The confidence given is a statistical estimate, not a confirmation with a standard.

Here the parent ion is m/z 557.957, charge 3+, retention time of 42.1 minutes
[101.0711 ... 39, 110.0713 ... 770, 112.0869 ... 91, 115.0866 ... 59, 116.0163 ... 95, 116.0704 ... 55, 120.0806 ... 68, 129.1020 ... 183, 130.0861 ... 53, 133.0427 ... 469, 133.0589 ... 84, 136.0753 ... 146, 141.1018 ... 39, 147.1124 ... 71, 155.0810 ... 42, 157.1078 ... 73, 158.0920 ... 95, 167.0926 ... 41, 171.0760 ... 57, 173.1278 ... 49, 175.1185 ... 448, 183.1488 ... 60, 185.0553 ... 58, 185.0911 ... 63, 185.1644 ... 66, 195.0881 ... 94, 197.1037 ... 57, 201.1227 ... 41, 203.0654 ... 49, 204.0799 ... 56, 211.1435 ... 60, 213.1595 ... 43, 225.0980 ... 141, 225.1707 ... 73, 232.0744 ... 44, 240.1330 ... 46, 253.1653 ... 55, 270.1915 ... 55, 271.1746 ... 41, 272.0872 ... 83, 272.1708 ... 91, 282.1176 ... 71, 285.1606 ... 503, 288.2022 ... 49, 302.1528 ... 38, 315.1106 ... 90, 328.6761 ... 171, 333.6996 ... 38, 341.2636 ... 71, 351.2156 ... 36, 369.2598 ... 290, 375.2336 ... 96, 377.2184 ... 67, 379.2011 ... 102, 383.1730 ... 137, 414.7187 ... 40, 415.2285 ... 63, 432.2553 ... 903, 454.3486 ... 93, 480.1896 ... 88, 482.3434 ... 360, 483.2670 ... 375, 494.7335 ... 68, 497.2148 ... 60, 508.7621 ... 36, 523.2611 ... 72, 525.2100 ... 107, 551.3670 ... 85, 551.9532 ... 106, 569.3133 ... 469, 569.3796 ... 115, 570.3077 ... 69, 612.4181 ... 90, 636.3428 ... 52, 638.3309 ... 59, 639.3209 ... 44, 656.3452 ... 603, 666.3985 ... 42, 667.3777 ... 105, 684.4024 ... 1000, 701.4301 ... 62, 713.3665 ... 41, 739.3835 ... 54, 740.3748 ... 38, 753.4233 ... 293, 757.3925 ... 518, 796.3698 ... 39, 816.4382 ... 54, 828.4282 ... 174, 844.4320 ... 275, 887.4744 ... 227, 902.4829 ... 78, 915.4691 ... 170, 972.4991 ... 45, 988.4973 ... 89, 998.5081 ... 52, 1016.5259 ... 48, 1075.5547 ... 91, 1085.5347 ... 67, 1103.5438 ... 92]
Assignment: RLVLSDC[+57.0215]ATSHGSLR, 99%
PTMs: carbamidomethylation on C7
Theoretical neutral mass: 1670.8522 Da
Intensity explained: 75%
Bond coverage: 13 of 14
Protein match: BPI fold-containing family B member 1 (BPIFB1, Q8TDL5)
Taxon: Homo sapiens
Peak annotations: 175.1185 [y1] | 288.2022 [y2] | 375.2336 [y3] | 432.2553 [y4] | 569.3133 [y5] | 285.1606 [y5^2] | 656.3452 [y6] | 328.6761 [y6^2] | 757.3925 [y7] | 379.2011 [y7^2] | 828.4282 [y8] | 414.7187 [y8^2] | 494.7335 [y9^2] | 270.1915 [b2] | 369.2598 [b3] | 482.3434 [b4] | 569.3796 [b5] | 684.4024 [b6] | 844.4320 [b7] | 915.4691 [b8] | 1016.5259 [b9] | 508.7621 [b9^2] | 1103.5438 [b10] | 157.1078 [y1-H2O] | 158.0920 [y1-NH3] | 271.1746 [y2-NH3] | 415.2285 [y4-NH3] | 638.3309 [y6-H2O] | 639.3209 [y6-NH3] | 739.3835 [y7-H2O] | 253.1653 [b2-NH3] | 551.3670 [b5-H2O] | 667.3777 [b6-NH3] | 333.6996 [b6-H2O^2] | 998.5081 [b9-H2O] | 1085.5347 [b10-H2O] | 341.2636 [a3] | 454.3486 [a4] | 816.4382 [a7] | 887.4744 [a8] | 1075.5547 [a10] | 551.9532 [precursor-H2O^3] | 167.0926 [internal-HG-CO] | 173.1278 [internal-LS-CO] | 185.0553 [internal-SD-H2O] | 185.1644 [internal-LV-CO] | 195.0881 [internal-HG] | 197.1037 [internal-SH-CO] | 201.1227 [internal-LS] | 203.0654 [internal-SD] | 204.0799 [internal-C[+57.0215]A-CO] | 213.1595 [internal-LV] | 225.0980 [internal-SH] | 232.0744 [internal-C[+57.0215]A] | 282.1176 [internal-SHG] | 110.0713 [Imm-H] | 112.0869 [Imm-R-NH3] | 133.0427 [Imm-C(cam)]

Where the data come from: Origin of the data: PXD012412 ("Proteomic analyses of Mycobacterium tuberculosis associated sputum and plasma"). The study covers Mycobacterium tuberculosis and Homo sapiens. Recorded for this sample: extract: FASP tryptic digest. Proteins were subjected to digestion with trypsin. Fragment spectra were generated by HCD and measured on Q Exactive.